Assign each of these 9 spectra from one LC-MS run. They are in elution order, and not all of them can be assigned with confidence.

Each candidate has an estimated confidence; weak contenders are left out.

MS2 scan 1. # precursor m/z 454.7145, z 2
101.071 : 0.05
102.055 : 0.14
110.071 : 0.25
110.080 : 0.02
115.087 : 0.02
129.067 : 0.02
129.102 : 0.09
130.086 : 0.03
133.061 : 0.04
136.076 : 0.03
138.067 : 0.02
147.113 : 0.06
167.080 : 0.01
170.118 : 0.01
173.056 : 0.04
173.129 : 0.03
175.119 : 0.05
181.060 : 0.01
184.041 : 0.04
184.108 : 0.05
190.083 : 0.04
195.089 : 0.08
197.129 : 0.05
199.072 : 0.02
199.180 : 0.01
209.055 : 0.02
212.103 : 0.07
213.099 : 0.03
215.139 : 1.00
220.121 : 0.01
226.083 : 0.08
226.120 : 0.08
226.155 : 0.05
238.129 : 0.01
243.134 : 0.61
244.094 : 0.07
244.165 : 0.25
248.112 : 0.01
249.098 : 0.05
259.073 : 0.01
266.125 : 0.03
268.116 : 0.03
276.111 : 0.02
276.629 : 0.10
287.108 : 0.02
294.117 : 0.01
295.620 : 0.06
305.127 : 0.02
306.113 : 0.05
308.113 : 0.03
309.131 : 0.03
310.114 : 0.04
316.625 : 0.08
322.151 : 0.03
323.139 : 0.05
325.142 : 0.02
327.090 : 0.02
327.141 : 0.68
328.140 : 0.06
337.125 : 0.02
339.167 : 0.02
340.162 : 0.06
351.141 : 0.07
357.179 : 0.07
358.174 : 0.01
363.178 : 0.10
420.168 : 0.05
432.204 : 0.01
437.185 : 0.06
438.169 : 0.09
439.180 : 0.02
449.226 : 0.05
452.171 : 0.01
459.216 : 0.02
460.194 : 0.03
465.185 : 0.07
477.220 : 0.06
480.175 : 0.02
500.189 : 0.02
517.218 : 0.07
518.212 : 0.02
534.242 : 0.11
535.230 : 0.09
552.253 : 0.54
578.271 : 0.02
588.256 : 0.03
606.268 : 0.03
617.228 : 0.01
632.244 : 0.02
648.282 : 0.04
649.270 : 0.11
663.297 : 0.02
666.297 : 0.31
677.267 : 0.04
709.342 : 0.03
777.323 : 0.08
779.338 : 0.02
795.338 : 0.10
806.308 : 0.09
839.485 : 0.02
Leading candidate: LENPQHGN (confident, 99%)
Mods: none; Mass error: -0.4 ppm; Termini: one end was not made by the enzyme
Peaks accounted for:
m/z 101.071: immonium Q
m/z 102.055: immonium E
m/z 110.071: immonium H
m/z 133.061: y(1)
m/z 173.056: y(2)-NH3
m/z 184.108: int(NP-CO)
m/z 190.083: y(2)
m/z 195.089: int(HG)
m/z 212.103: int(NP)
m/z 215.139: a(2)
m/z 226.083: int(EN-H2O)
m/z 226.120: int(PQ)
m/z 238.129: int(QH-CO)
m/z 243.134: b(2)
m/z 244.094: int(EN)
m/z 266.125: int(QH)
m/z 268.116: y(5)-NH3^2
m/z 276.629: y(5)^2
m/z 309.131: y(3)-H2O
m/z 310.114: y(3)-NH3
m/z 325.142: y(6)-NH3^2
m/z 327.141: y(3)
m/z 339.167: b(3)-H2O
m/z 340.162: int(NPQ)
m/z 357.179: b(3)
m/z 363.178: int(PQH)
m/z 438.169: y(4)-NH3
m/z 477.220: int(NPQH)
m/z 535.230: y(5)-NH3
m/z 552.253: y(5)
m/z 649.270: y(6)-NH3
m/z 666.297: y(6)
m/z 777.323: y(7)-H2O
m/z 795.338: y(7)

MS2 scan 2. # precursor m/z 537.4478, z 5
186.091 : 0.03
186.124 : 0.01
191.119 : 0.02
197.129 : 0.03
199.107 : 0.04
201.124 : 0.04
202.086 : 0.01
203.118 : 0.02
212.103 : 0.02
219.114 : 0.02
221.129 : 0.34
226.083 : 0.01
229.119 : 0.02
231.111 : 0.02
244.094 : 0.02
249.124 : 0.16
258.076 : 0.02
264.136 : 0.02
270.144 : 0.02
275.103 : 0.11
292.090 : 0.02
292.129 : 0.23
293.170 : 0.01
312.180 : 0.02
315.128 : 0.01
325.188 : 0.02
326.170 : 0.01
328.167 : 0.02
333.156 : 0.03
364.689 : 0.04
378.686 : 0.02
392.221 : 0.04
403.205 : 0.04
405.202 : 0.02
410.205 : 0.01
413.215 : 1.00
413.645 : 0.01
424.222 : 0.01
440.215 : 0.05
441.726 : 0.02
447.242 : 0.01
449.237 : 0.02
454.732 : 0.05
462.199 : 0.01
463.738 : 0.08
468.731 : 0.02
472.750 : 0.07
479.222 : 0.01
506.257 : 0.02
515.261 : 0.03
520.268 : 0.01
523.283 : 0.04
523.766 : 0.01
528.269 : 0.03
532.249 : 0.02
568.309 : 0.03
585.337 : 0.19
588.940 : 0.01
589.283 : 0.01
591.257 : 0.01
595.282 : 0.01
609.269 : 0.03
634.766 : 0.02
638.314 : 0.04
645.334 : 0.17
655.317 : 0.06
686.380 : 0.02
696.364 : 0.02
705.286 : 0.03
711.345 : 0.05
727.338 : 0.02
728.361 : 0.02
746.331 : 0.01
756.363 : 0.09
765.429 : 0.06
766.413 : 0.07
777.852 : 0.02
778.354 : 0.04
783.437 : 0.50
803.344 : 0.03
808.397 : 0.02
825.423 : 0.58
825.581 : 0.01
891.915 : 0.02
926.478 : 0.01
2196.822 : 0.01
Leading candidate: FANEQDPVEVTK(cam)STNYGHC(cam)HHR (possible, 40%)
Peaks accounted for:
m/z 191.119: a(2)
m/z 219.114: b(2)
m/z 312.180: y(2)
m/z 333.156: b(3)
m/z 449.237: y(3)
m/z 462.199: b(4)
m/z 591.257: y(9)^2
m/z 609.269: y(4)
m/z 634.766: y(10)^2
m/z 705.286: b(6)
m/z 727.338: y(11)^2
m/z 746.331: y(5)
m/z 777.852: y(12)^2
m/z 778.354: y(12)^2+i
m/z 803.344: y(6)
m/z 891.915: y(14)^2

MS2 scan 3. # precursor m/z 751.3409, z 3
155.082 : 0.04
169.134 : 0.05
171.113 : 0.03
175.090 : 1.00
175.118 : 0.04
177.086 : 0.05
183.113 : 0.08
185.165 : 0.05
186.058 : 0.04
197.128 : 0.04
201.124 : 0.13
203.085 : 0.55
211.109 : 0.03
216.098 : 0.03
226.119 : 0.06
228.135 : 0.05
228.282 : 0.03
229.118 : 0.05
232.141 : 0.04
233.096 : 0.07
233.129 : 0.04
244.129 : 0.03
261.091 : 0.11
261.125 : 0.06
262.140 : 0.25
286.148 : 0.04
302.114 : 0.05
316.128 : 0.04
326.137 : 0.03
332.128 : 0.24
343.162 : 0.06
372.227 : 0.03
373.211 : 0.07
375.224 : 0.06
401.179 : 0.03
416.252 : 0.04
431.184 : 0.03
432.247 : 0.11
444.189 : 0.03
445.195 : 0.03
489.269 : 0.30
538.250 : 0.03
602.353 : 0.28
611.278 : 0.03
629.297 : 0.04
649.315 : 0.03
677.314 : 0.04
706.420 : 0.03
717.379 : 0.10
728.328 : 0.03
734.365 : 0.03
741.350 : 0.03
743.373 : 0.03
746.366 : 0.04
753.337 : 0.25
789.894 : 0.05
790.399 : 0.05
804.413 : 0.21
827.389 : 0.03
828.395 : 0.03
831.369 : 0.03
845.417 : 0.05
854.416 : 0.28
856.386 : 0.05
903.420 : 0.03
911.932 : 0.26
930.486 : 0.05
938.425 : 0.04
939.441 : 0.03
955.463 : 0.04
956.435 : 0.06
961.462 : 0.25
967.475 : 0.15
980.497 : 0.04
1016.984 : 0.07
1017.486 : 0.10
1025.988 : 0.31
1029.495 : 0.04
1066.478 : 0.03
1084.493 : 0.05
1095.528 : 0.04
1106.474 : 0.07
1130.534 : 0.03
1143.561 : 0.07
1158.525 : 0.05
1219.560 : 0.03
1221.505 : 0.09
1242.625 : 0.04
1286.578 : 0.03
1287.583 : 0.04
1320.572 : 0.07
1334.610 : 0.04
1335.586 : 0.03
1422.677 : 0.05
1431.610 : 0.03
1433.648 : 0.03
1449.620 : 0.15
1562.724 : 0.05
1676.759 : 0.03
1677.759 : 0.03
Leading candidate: unassigned

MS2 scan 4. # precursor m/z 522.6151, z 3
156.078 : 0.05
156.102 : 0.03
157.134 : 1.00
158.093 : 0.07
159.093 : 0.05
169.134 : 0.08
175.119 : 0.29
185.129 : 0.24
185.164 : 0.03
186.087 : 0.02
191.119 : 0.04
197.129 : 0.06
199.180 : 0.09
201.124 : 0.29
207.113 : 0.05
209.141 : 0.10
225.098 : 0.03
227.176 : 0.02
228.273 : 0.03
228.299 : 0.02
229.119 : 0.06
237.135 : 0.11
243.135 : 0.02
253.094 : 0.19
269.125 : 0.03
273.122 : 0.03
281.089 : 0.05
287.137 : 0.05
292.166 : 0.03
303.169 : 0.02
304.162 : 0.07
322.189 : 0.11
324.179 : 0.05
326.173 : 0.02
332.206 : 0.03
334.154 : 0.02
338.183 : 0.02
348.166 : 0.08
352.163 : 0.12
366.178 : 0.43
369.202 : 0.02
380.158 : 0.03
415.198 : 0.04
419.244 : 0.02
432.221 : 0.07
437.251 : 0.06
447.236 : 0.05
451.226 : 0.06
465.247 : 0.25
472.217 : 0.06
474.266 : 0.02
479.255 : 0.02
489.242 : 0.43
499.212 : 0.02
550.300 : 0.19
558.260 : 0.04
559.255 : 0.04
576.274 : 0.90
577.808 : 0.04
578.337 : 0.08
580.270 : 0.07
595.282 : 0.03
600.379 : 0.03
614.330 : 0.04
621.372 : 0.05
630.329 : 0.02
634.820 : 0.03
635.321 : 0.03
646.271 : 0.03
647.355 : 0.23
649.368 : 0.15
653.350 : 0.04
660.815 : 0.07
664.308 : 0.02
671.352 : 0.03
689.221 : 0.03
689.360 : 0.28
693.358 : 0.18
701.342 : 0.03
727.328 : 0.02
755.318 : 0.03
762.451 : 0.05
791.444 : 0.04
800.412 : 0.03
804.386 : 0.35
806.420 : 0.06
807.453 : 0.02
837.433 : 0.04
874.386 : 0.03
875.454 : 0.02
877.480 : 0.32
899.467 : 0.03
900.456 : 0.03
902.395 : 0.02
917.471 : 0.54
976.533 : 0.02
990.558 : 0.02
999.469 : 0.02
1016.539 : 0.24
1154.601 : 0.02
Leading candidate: AIIDHVLDISGQER (confident, 99%)
Mods: none; Mass error: +1.6 ppm; Taxon: Bombyx mori; Termini: one end was not made by the enzyme
Peaks accounted for:
m/z 157.134: a(2)
m/z 158.093: y(1)-NH3
m/z 175.119: y(1)
m/z 185.129: b(2)
m/z 186.087: int(GQ)
m/z 199.180: int(II-CO)
m/z 201.124: int(IS)
m/z 209.141: int(HV-CO)
m/z 225.098: int(DH-CO)
m/z 227.176: int(II)
m/z 229.119: int(ID)
m/z 237.135: int(HV)
m/z 253.094: int(DH)
m/z 273.122: int(SGQ)
m/z 287.137: y(2)-NH3
m/z 304.162: y(2)
m/z 352.163: int(DHV)
m/z 366.178: int(IDH)
m/z 415.198: y(3)-NH3
m/z 432.221: y(3)
m/z 465.247: int(IDHV)
m/z 472.217: y(4)-NH3
m/z 489.242: y(4)
m/z 550.300: b(5)
m/z 558.260: y(5)-H2O
m/z 576.274: y(5)
m/z 621.372: a(6)
m/z 634.820: y(11)^2
m/z 635.321: y(11)^2+i
m/z 649.368: b(6)
m/z 671.352: y(6)-H2O
m/z 689.360: y(6)
m/z 762.451: b(7)
m/z 804.386: y(7)
m/z 877.480: b(8)
m/z 899.467: y(8)-H2O
m/z 917.471: y(8)
m/z 990.558: b(9)
m/z 1016.539: y(9)

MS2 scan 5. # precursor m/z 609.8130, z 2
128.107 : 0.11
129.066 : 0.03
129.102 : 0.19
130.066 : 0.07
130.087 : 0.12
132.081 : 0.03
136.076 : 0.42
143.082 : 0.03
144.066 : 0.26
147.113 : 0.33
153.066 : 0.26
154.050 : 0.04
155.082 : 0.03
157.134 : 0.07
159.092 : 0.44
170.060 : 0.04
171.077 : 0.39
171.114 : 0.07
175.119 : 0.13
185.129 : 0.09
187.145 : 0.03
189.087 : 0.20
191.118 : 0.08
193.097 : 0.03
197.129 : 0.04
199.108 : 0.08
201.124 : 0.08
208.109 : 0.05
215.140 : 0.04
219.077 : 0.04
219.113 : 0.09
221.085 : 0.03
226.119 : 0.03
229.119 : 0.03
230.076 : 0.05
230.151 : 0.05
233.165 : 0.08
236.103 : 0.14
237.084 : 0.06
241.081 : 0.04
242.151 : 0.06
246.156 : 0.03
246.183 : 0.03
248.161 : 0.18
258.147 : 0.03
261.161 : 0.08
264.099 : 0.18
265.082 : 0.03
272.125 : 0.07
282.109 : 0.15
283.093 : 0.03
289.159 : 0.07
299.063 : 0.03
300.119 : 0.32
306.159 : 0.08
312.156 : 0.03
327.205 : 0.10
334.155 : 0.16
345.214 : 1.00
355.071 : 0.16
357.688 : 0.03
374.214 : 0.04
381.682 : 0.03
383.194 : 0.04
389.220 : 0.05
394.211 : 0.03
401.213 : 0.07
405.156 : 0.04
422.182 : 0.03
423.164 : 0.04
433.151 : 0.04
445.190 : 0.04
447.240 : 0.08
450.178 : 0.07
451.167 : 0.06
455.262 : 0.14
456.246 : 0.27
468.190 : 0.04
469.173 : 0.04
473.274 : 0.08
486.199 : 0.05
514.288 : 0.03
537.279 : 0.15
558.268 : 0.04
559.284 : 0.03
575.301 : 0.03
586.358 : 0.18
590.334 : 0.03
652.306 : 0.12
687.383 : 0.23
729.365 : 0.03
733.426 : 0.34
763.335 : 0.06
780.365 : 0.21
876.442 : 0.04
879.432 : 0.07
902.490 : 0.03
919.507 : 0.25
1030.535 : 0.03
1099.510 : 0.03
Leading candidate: (ac)-EQWFLQPTK (probable, 85%)
Mods: acetylation on the N-terminus; Mass error: +2.8 ppm
Peaks accounted for:
m/z 129.102: y(1)-H2O
m/z 130.087: y(1)-NH3
m/z 144.066: a(1)
m/z 147.113: y(1)
m/z 159.092: immonium W
m/z 171.114: int(PT-CO)
m/z 199.108: int(PT)
m/z 226.119: int(QP)
m/z 230.151: y(2)-H2O
m/z 233.165: int(FL-CO)
m/z 242.151: int(LQ)
m/z 248.161: y(2)
m/z 261.161: int(FL)
m/z 272.125: a(2)
m/z 282.109: b(2)-H2O
m/z 283.093: b(2)-NH3
m/z 300.119: b(2)
m/z 306.159: int(WF-CO)
m/z 327.205: y(3)-H2O
m/z 334.155: int(WF)
m/z 345.214: y(3)
m/z 389.220: int(FLQ)
m/z 447.240: int(WFL)
m/z 455.262: y(4)-H2O
m/z 456.246: y(4)-NH3
m/z 468.190: b(3)-H2O
m/z 469.173: b(3)-NH3
m/z 473.274: y(4)
m/z 486.199: b(3)
m/z 575.301: int(QWFL)
m/z 586.358: y(5)
m/z 733.426: y(6)
m/z 919.507: y(7)
m/z 1030.535: y(8)-NH3

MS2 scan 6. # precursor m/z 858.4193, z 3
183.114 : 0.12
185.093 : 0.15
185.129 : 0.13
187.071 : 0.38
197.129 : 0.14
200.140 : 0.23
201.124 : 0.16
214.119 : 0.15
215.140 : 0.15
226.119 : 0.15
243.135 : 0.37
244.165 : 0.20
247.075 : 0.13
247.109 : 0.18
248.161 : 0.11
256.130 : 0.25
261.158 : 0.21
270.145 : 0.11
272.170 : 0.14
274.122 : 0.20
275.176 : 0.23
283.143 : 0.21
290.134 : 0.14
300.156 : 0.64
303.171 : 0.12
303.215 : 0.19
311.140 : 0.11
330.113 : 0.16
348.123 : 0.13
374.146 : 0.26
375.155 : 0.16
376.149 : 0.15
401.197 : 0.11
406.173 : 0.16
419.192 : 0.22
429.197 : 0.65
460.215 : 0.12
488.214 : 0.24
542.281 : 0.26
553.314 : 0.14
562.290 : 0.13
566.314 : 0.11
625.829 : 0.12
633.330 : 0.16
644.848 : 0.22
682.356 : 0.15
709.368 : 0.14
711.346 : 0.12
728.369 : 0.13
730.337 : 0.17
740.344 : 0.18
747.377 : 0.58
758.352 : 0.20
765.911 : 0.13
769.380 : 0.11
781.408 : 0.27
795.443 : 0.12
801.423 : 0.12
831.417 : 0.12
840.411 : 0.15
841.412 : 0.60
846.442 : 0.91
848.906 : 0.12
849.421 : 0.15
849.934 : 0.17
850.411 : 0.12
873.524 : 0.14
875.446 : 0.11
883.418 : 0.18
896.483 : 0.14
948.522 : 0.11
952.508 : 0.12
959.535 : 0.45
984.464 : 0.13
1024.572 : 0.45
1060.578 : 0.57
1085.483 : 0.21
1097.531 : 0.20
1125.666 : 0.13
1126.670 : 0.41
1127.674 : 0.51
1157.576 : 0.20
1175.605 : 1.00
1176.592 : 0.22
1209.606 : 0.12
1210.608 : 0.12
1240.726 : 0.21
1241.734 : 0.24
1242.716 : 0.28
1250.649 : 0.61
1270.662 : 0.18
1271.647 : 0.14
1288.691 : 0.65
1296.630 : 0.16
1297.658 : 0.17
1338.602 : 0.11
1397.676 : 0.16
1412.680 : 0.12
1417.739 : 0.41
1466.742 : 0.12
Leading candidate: LC(cam)SWSLDMLSQPQETLELQHR picked at isotope +2 (likely, 70%)
Peaks accounted for:
m/z 274.122: b(2)
m/z 553.314: y(4)
m/z 625.829: y(10)^2
m/z 682.356: y(5)
m/z 781.408: y(13)-NH3^2
m/z 795.443: y(6)
m/z 846.442: y(14)-H2O^2
m/z 896.483: y(7)
m/z 1097.531: y(18)-NH3^2
m/z 1250.649: y(10)

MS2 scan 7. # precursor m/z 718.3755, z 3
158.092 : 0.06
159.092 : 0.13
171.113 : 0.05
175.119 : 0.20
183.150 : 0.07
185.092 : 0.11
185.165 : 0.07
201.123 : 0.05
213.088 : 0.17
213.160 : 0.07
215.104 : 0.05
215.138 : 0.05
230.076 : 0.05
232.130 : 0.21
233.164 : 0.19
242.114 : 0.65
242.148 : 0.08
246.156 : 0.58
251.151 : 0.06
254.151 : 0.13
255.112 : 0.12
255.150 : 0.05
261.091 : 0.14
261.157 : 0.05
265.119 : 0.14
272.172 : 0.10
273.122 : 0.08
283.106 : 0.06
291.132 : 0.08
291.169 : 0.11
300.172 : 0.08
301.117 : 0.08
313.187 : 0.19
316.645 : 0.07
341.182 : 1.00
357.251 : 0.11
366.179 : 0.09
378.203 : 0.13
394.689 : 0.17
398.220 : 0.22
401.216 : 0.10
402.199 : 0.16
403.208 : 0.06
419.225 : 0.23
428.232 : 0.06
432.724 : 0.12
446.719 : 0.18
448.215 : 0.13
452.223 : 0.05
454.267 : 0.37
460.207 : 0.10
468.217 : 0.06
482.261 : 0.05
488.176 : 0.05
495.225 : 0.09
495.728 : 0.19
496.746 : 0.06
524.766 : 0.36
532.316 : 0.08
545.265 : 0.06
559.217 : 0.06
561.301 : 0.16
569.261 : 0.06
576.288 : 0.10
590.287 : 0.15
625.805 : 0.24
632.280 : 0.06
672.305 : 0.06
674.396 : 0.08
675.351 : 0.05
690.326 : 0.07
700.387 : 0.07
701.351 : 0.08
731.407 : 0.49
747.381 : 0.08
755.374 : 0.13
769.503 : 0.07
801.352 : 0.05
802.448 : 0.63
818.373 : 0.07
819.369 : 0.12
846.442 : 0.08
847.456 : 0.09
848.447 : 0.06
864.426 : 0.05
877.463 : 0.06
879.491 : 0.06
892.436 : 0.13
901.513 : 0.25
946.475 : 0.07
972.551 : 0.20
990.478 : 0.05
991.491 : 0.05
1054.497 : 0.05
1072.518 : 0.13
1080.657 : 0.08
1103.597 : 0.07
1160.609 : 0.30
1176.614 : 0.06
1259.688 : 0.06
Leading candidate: IFHIDEHVGMAVAGLISDAR picked at isotope +2 (confident, 99%)
Mods: none; Taxon: Bombyx mori
Peaks accounted for:
m/z 158.092: y(1)-NH3
m/z 175.119: y(1)
m/z 233.164: a(2)
m/z 246.156: y(2)
m/z 261.157: b(2)
m/z 366.179: int(HID)
m/z 398.220: b(3)
m/z 446.719: b(7)^2
m/z 448.215: y(4)
m/z 495.225: int(HIDE)
m/z 524.766: b(9)^2
m/z 561.301: y(5)
m/z 590.287: b(10)^2
m/z 625.805: b(11)^2
m/z 731.407: y(7)
m/z 755.374: b(6)
m/z 802.448: y(8)
m/z 892.436: b(7)
m/z 901.513: y(9)
m/z 972.551: y(10)
m/z 1103.597: y(11)
m/z 1160.609: y(12)
m/z 1259.688: y(13)

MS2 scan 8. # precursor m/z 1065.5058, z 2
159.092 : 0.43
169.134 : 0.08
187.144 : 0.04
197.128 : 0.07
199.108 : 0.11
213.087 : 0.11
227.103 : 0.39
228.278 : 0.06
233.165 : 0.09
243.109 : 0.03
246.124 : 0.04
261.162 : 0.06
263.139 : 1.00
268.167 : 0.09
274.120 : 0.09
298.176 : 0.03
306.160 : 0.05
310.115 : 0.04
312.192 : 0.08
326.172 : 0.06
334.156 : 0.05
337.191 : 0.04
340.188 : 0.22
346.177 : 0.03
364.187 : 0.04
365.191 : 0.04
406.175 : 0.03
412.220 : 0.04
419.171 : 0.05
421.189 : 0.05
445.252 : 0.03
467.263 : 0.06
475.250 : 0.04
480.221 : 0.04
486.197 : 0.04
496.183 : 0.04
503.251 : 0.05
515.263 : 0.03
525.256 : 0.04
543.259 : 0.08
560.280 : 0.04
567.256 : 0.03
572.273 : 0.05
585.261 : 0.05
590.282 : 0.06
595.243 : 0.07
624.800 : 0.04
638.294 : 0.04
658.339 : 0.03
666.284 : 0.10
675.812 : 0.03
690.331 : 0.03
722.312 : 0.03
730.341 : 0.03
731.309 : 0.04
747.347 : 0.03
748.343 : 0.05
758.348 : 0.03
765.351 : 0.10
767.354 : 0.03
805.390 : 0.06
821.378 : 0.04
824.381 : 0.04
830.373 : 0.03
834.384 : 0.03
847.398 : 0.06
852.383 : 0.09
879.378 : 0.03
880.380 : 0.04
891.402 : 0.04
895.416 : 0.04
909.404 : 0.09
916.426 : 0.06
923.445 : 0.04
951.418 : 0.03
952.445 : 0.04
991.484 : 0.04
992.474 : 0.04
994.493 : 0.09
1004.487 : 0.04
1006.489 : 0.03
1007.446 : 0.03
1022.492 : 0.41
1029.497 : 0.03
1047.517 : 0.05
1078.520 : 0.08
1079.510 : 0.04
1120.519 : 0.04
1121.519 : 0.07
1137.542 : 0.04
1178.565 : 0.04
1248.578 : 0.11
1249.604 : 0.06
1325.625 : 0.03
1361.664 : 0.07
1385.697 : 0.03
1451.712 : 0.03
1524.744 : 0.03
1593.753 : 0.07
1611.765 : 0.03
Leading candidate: VYNQDQVSIMFPVASGMPF (likely, 65%)
Peaks accounted for:
m/z 263.139: b(2)
m/z 268.167: int(PVA)
m/z 406.175: int(YNQ)
m/z 412.220: int(PVASG)
m/z 486.197: int(NQDQ)
m/z 543.259: int(PVASGM)
m/z 690.331: y(7)-H2O
m/z 731.309: b(6)-NH3
m/z 805.390: y(8)
m/z 830.373: b(7)-NH3
m/z 847.398: b(7)
m/z 916.426: b(8)-H2O
m/z 952.445: y(9)
m/z 1029.497: b(9)-H2O
m/z 1047.517: b(9)
m/z 1178.565: b(10)
m/z 1325.625: b(11)

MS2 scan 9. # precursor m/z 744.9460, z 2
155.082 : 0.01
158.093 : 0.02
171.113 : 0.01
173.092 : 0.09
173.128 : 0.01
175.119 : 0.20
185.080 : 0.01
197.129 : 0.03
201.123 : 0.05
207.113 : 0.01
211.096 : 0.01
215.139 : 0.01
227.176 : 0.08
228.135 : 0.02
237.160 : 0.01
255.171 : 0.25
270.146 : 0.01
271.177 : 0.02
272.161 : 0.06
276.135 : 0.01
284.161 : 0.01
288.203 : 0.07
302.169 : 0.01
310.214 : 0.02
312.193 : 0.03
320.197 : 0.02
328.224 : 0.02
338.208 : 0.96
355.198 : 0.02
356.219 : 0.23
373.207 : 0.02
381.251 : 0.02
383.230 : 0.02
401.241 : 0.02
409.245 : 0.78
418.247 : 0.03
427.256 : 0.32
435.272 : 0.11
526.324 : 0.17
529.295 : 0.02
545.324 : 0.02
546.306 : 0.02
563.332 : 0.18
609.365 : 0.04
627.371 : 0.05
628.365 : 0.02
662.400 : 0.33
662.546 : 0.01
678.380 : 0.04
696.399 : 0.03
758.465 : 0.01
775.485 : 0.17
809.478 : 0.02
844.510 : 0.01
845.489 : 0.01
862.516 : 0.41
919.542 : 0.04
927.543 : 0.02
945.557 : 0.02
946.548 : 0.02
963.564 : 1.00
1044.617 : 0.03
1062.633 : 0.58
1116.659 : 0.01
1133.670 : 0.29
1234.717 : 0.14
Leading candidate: (fo)-LITAVTSLVQFLR (probable, 90%)
Mods: formylation on the N-terminus; Mass error: +4.2 ppm
Peaks accounted for:
m/z 155.082: int(TA-H2O)
m/z 158.093: y(1)-NH3
m/z 171.113: int(AV)
m/z 173.092: int(TA)
m/z 173.128: int(VT-CO)
m/z 175.119: y(1)
m/z 197.129: int(IT-H2O)
m/z 201.123: int(VT)
m/z 215.139: int(IT)
m/z 227.176: a(2)
m/z 228.135: int(VQ)
m/z 237.160: b(2)-H2O
m/z 255.171: b(2)
m/z 271.177: y(2)-NH3
m/z 272.161: int(TAV)
m/z 276.135: int(QF)
m/z 284.161: int(TSL-H2O)
m/z 288.203: y(2)
m/z 302.169: int(TSL)
m/z 328.224: a(3)
m/z 338.208: b(3)-H2O
m/z 356.219: b(3)
m/z 373.207: int(TAVT)
m/z 401.241: int(VTSL)
m/z 409.245: b(4)-H2O
m/z 418.247: y(3)-NH3
m/z 427.256: b(4)
m/z 435.272: y(3)
m/z 526.324: b(5)
m/z 545.324: y(4)-H2O
m/z 546.306: y(4)-NH3
m/z 563.332: y(4)
m/z 609.365: b(6)-H2O
m/z 627.371: b(6)
m/z 662.400: y(5)
m/z 696.399: b(7)-H2O
m/z 758.465: y(6)-NH3
m/z 775.485: y(6)
m/z 809.478: b(8)-H2O
m/z 844.510: y(7)-H2O
m/z 845.489: y(7)-NH3
m/z 862.516: y(7)
m/z 945.557: y(8)-H2O
m/z 963.564: y(8)
m/z 1044.617: y(9)-H2O
m/z 1062.633: y(9)
m/z 1133.670: y(10)
m/z 1234.717: y(11)

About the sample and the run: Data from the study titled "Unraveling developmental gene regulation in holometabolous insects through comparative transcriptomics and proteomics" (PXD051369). Sample origin: Bombyx mori. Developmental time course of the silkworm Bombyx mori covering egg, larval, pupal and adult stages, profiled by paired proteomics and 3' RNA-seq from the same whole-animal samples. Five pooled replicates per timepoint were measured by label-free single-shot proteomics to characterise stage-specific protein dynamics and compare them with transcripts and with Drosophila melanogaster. Sample details: material: whole animal; time: egg, freshly laid (white); stage: egg. The protease here was trypsin. The fragmentation method was HCD, and the measurements were made on Orbitrap Exploris 480.